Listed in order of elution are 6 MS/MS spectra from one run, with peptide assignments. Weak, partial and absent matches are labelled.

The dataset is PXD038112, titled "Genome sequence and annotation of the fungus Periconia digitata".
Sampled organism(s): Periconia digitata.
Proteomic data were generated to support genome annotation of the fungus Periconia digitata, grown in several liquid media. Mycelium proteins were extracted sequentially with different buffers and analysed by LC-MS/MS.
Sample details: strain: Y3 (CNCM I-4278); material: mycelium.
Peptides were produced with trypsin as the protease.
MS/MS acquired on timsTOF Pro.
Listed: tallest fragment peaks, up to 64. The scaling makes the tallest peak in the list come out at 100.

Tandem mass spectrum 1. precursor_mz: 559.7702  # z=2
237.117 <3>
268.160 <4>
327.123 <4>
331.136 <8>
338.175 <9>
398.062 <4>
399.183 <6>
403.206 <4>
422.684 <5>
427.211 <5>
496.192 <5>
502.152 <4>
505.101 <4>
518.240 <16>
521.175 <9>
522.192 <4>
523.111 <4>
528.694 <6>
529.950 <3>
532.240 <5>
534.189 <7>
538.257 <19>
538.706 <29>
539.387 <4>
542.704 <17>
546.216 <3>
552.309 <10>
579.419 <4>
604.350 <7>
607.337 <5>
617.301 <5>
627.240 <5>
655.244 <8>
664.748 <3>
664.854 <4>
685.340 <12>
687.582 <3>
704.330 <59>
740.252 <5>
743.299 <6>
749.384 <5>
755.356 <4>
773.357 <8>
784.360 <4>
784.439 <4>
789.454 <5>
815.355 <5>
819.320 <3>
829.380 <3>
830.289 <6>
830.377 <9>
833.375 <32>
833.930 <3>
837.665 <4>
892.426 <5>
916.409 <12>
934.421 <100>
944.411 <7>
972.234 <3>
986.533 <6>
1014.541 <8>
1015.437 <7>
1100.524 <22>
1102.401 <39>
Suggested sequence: AITESVDMPR, probability 95%
Backbone bonds with an ion: 6 of 9
Peaks accounted for:
237.117 <3> (?)
268.160 <4> (b(3)-H2O)
327.123 <4> (?)
331.136 <8> (?)
338.175 <9> (?)
398.062 <4> (?)
399.183 <6> (?)
403.206 <4> (y(3))
422.684 <5> (?)
427.211 <5> (?)
496.192 <5> (?)
502.152 <4> (?)
505.101 <4> (?)
518.240 <16> (y(4))
521.175 <9> (?)
522.192 <4> (?)
523.111 <4> (?)
528.694 <6> (?)
529.950 <3> (?)
532.240 <5> (?)
534.189 <7> (?)
538.257 <19> (?)
538.706 <29> (?)
539.387 <4> (?)
542.704 <17> (?)
546.216 <3> (?)
552.309 <10> (?)
579.419 <4> (?)
604.350 <7> (?)
607.337 <5> (?)
617.301 <5> (y(5))
627.240 <5> (?)
655.244 <8> (?)
664.748 <3> (?)
664.854 <4> (?)
685.340 <12> (?)
687.582 <3> (?)
704.330 <59> (y(6))
740.252 <5> (?)
743.299 <6> (?)
749.384 <5> (?)
755.356 <4> (?)
773.357 <8> (?)
784.360 <4> (?)
784.439 <4> (?)
789.454 <5> (?)
815.355 <5> (y(7)-H2O)
819.320 <3> (?)
829.380 <3> (b(8)-H2O)
830.289 <6> (?)
830.377 <9> (?)
833.375 <32> (y(7))
833.930 <3> (?)
837.665 <4> (?)
892.426 <5> (?)
916.409 <12> (y(8)-H2O)
934.421 <100> (y(8))
944.411 <7> (?)
972.234 <3> (?)
986.533 <6> (?)
1014.541 <8> (?)
1015.437 <7> (?)
1100.524 <22> (?)
1102.401 <39> (?)

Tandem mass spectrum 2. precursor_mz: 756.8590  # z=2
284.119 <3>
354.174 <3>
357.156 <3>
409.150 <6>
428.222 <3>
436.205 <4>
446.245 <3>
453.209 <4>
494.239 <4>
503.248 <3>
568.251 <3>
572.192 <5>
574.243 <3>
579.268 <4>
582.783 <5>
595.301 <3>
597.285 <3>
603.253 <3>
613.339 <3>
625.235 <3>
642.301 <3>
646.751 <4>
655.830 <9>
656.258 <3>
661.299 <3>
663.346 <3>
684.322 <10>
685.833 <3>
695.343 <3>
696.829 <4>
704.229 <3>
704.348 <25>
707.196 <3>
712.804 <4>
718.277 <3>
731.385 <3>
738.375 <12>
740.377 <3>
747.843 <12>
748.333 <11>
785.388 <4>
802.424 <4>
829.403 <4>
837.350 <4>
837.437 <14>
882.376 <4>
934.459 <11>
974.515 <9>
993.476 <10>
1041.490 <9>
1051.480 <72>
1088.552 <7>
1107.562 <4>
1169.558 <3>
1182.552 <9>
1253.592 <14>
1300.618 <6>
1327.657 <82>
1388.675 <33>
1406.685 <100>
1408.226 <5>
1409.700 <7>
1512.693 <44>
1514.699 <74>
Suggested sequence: GTATESEVSDVYVR, probability 45%; else other, probability 55%
Peaks accounted for:
284.119 <3> (?)
354.174 <3> (?)
357.156 <3> (?)
409.150 <6> (?)
428.222 <3> (?)
436.205 <4> (?)
446.245 <3> (?)
453.209 <4> (?)
494.239 <4> (?)
503.248 <3> (?)
568.251 <3> (?)
572.192 <5> (?)
574.243 <3> (?)
579.268 <4> (?)
582.783 <5> (y(10)-H2O^2+)
595.301 <3> (?)
597.285 <3> (?)
603.253 <3> (?)
613.339 <3> (?)
625.235 <3> (?)
642.301 <3> (y(11)^2+)
646.751 <4> (?)
655.830 <9> (?)
656.258 <3> (?)
661.299 <3> (?)
663.346 <3> (?)
684.322 <10> (?)
685.833 <3> (?)
695.343 <3> (?)
696.829 <4> (?)
704.229 <3> (?)
704.348 <25> (?)
707.196 <3> (?)
712.804 <4> (?)
718.277 <3> (?)
731.385 <3> (?)
738.375 <12> (y(6))
740.377 <3> (?)
747.843 <12> (p-H2O^2+)
748.333 <11> (?)
785.388 <4> (?)
802.424 <4> (?)
829.403 <4> (?)
837.350 <4> (?)
837.437 <14> (y(7))
882.376 <4> (?)
934.459 <11> (?)
974.515 <9> (?)
993.476 <10> (?)
1041.490 <9> (?)
1051.480 <72> (?)
1088.552 <7> (?)
1107.562 <4> (?)
1169.558 <3> (?)
1182.552 <9> (y(10))
1253.592 <14> (?)
1300.618 <6> (?)
1327.657 <82> (?)
1388.675 <33> (?)
1406.685 <100> (?)
1408.226 <5> (?)
1409.700 <7> (?)
1512.693 <44> (?)
1514.699 <74> (?)

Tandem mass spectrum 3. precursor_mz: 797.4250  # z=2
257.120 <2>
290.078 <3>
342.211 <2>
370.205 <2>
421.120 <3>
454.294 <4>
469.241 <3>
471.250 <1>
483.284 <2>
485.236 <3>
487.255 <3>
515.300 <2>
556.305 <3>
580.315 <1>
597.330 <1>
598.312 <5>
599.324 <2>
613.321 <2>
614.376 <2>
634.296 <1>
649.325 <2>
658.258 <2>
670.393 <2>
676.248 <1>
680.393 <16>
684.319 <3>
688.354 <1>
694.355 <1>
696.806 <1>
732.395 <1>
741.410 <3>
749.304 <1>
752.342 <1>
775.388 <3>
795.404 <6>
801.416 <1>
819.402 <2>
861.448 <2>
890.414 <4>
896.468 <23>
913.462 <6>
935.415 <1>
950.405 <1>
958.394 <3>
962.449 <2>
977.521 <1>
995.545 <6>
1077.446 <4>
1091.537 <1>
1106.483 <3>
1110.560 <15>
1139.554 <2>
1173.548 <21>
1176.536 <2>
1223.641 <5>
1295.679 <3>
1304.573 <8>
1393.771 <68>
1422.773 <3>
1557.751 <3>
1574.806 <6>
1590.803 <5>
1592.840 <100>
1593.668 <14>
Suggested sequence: unknown

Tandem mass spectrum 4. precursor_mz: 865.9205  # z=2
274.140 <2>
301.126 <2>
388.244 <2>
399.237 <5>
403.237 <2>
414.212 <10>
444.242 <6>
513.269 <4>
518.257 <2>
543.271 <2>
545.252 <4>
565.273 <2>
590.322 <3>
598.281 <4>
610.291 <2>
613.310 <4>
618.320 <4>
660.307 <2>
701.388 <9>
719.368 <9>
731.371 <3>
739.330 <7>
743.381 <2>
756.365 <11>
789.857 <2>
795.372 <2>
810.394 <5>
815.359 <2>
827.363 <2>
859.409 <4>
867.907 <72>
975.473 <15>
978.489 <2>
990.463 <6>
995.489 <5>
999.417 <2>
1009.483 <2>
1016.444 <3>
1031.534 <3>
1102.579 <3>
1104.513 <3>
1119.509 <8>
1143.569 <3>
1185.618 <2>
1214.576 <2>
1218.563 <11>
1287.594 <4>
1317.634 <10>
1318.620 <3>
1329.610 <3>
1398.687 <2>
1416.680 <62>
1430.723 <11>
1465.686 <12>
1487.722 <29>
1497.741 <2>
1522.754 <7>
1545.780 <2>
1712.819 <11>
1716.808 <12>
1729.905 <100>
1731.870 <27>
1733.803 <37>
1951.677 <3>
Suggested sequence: NWIVNEPSAEFPAEK, probability 90%
Backbone bonds with an ion: 6 of 14
Peaks accounted for:
274.140 <2> (?)
301.126 <2> (b(2))
388.244 <2> (?)
399.237 <5> (?)
403.237 <2> (?)
414.212 <10> (b(3))
444.242 <6> (y(4))
513.269 <4> (?)
518.257 <2> (?)
543.271 <2> (?)
545.252 <4> (?)
565.273 <2> (?)
590.322 <3> (?)
598.281 <4> (?)
610.291 <2> (b(5)-NH3)
613.310 <4> (?)
618.320 <4> (?)
660.307 <2> (?)
701.388 <9> (?)
719.368 <9> (?)
731.371 <3> (?)
739.330 <7> (b(6)-NH3)
743.381 <2> (?)
756.365 <11> (b(6))
789.857 <2> (?)
795.372 <2> (?)
810.394 <5> (?)
815.359 <2> (?)
827.363 <2> (?)
859.409 <4> (?)
867.907 <72> (?)
975.473 <15> (y(9))
978.489 <2> (?)
990.463 <6> (?)
995.489 <5> (?)
999.417 <2> (?)
1009.483 <2> (?)
1016.444 <3> (?)
1031.534 <3> (?)
1102.579 <3> (?)
1104.513 <3> (y(10))
1119.509 <8> (?)
1143.569 <3> (?)
1185.618 <2> (?)
1214.576 <2> (?)
1218.563 <11> (y(11))
1287.594 <4> (b(11))
1317.634 <10> (y(12))
1318.620 <3> (?)
1329.610 <3> (?)
1398.687 <2> (?)
1416.680 <62> (?)
1430.723 <11> (y(13))
1465.686 <12> (?)
1487.722 <29> (?)
1497.741 <2> (?)
1522.754 <7> (?)
1545.780 <2> (?)
1712.819 <11> (?)
1716.808 <12> (?)
1729.905 <100> (?)
1731.870 <27> (?)
1733.803 <37> (?)
1951.677 <3> (?)

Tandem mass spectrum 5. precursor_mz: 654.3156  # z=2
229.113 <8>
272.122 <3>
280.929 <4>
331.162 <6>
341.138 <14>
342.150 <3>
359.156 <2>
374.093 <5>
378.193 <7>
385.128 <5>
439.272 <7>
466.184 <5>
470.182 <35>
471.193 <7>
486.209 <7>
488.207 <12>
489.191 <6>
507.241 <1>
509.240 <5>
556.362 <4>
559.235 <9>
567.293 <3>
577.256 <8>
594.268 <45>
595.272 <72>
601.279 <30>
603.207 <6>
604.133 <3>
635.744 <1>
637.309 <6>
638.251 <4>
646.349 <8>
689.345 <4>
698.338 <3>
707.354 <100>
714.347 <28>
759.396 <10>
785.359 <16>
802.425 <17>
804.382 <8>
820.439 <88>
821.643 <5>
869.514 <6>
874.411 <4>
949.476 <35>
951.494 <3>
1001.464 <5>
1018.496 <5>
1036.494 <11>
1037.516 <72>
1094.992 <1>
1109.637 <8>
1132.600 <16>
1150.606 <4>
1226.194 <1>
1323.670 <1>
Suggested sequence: not identified

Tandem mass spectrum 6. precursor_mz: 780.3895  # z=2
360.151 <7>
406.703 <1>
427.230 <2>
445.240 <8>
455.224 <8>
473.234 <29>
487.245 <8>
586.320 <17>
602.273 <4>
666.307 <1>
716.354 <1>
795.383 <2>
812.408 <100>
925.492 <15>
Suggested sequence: YIQETLPNFYSGK, probability 30%; else other, probability 70%
Peaks accounted for:
360.151 <7> (?)
406.703 <1> (y(7)^2+)
427.230 <2> (?)
445.240 <8> (?)
455.224 <8> (?)
473.234 <29> (?)
487.245 <8> (?)
586.320 <17> (?)
602.273 <4> (?)
666.307 <1> (?)
716.354 <1> (?)
795.383 <2> (y(7)-NH3)
812.408 <100> (y(7))
925.492 <15> (y(8))